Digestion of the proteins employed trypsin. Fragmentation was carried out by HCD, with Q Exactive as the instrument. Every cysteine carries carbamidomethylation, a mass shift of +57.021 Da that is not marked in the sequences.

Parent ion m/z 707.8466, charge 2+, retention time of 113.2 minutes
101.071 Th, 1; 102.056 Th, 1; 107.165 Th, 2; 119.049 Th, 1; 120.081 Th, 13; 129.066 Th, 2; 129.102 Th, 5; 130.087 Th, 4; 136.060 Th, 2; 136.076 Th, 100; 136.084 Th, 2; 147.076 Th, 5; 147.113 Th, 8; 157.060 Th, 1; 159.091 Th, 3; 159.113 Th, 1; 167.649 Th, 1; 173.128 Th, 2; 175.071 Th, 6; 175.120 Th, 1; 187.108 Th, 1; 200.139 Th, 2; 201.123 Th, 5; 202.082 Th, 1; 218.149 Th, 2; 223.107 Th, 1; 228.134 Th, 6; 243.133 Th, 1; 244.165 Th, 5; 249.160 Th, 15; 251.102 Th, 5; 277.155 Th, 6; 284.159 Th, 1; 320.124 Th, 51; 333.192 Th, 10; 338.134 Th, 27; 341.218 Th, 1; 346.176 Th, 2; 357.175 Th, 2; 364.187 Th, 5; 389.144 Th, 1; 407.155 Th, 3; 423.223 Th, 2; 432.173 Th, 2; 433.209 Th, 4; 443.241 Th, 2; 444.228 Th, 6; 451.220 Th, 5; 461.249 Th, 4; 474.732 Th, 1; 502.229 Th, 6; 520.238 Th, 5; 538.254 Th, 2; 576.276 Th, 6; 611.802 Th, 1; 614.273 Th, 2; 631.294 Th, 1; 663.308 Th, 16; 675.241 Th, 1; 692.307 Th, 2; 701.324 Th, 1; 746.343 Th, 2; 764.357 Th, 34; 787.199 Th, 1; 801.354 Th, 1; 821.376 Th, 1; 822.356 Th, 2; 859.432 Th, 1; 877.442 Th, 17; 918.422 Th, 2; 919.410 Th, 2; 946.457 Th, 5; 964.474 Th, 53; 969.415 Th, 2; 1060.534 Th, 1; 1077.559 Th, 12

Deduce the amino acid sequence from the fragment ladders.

Neutral mass 1413.679 Da (precursor m/z 707.8466, 2+).

With water plus a proton (19.018) as the starting point, the y ladder from the C-terminus reads:
y1 147.113: +128.095 = K
y2 333.192: +186.079 = W
y3 461.249: +128.057 = Q
y4 576.276: +115.027 = D
y5 663.308: +87.032 = S
y6 764.357: +101.049 = T
y7 877.442: +113.085 = L/I
y8 964.474: +87.032 = S
y9 1077.559: +113.085 = L/I
From the end of the y ladder to the whole peptide (MH+): 337.13 = a gap, left open

b ladder from the N-terminus, baseline proton = 1.007:
b2 175.071: +174.064 = possibly S + S
b3 338.134: +163.063 = Y
b4 451.220: +113.086 = L/I
b5 538.254: +87.034 = S

So far the sequence reads <174.064>YLSLTSDQWK, with masses in place of the unread parts. I and L are not distinguished.

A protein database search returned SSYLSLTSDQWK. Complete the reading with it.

SS accounts for the 174.064 gap (calc. 174.064).
Total: 1413.678 Da calculated, 1413.679 Da from the precursor.

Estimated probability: 99%
Annotated peaks:
y(1)	147.113
y(2)	333.192
y(3)	461.249
y(4)	576.276
y(5)	663.308
y(6)	764.357
y(7)	877.442
y(8)	964.474
y(9)	1077.559
b(2)	175.071
b(3)	338.134
b(4)	451.220
b(5)	538.254
y(1)-H2O	129.102
y(1)-NH3	130.087
y(3)-H2O	443.241
y(3)-NH3	444.228
y(6)-H2O	746.343
y(7)-H2O	859.432
y(8)-H2O	946.457
y(9)-NH3	1060.534
y(10)-H2O 2+	611.802
b(2)-H2O	157.060
b(3)-H2O	320.124
b(4)-H2O	433.209
b(5)-H2O	520.238
a(2)	147.076
a(4)	423.223
int(LS-CO)	173.128
int(LS)	201.123
int(SY-CO)	223.107
int(YL-CO)	249.160
int(SY)	251.102
int(YL)	277.155
int(SYL-H2O)	346.176
int(SYL)	364.187
int(TSDQ)	432.173
immonium Q	101.071
immonium Y	136.076
immonium W	159.091